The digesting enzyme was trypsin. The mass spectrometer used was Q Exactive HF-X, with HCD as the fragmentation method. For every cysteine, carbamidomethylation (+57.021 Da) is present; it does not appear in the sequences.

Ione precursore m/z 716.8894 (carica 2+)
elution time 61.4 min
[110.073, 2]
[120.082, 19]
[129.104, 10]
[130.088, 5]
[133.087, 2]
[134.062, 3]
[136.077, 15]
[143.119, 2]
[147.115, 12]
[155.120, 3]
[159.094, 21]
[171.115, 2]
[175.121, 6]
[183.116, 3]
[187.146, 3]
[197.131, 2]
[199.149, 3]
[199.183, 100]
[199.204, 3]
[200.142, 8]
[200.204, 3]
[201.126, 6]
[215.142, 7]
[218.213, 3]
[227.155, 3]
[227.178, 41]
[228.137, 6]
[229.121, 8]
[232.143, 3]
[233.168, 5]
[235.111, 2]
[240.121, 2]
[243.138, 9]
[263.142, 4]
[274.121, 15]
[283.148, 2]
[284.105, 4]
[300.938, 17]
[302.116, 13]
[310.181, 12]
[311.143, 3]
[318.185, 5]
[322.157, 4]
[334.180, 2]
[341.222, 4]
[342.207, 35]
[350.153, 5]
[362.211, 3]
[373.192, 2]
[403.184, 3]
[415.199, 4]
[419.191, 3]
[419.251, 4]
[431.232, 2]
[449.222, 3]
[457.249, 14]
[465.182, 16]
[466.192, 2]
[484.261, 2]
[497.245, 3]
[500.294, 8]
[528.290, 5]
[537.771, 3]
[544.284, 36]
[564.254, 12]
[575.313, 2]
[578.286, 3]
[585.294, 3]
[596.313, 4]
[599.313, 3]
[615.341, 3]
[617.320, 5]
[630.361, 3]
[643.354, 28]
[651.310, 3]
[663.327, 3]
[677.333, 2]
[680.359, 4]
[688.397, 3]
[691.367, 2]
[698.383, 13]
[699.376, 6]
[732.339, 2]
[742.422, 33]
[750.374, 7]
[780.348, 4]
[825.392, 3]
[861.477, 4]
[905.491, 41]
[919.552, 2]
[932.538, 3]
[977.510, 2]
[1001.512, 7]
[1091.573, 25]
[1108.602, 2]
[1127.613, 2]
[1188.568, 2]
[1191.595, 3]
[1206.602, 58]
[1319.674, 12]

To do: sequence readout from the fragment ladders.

The precursor ion at m/z 716.8894 carries charge 2+, so its neutral mass is 1431.764 Da.

From a start of water plus a proton (19.018), the y ions read from the C-terminal end:
y1 147.115: +128.097 = K
y2 310.181: +163.066 = Y
y3 457.249: +147.068 = F
y4 544.284: +87.035 = S
y5 643.354: +99.070 = V
y6 742.422: +99.068 = V
y7 905.491: +163.069 = Y
y8 1091.573: +186.082 = W
y9 1206.602: +115.029 = D
y10 1319.674: +113.072 = L/I
The last y ion falls 113.10 short of MH+, which corresponds to L/I

Take a proton (1.007) as the start and read the b series from the N-terminus:
b2 227.178: +226.171 = maybe L/I + L/I
b3 342.207: +115.029 = D
b4 528.290: +186.083 = W

Record: peptide ILDWYVVSFYK, matched; mass 1431.744 Da, calculated. Note that the steps do not separate L from I.

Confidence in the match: 99%
What each peak is:
- a2, 199.18
- y9, 1206.60
- b2, 227.18
- y7, 905.49
- y4, 544.28
- b3, 342.21
- y6, 742.42
- y5, 643.35
- y8, 1091.57
- imm(W), 159.09
- imm(F), 120.08
- int(DWY), 465.18
- imm(Y), 136.08
- int(DW-CO), 274.12
- y3, 457.25
- int(DW), 302.12
- y2, 310.18
- int(DWYV), 564.25
- y10, 1319.67
- y1, 147.12
- y1-H2O, 129.10
- int(LD), 229.12
- a4, 500.29
- int(LD-CO), 201.13
- y1-NH3, 130.09
- int(WY), 350.15
- b4, 528.29
- int(YV), 263.14
- int(WY-CO), 322.16
- int(WYV), 449.22
- y8-NH3++, 537.77
- int(VV), 199.15
- int(FY), 311.14
- int(VSFY), 497.25
- int(YVV), 362.21
- int(FY-CO), 283.15
- int(SF), 235.11
- int(VSF), 334.18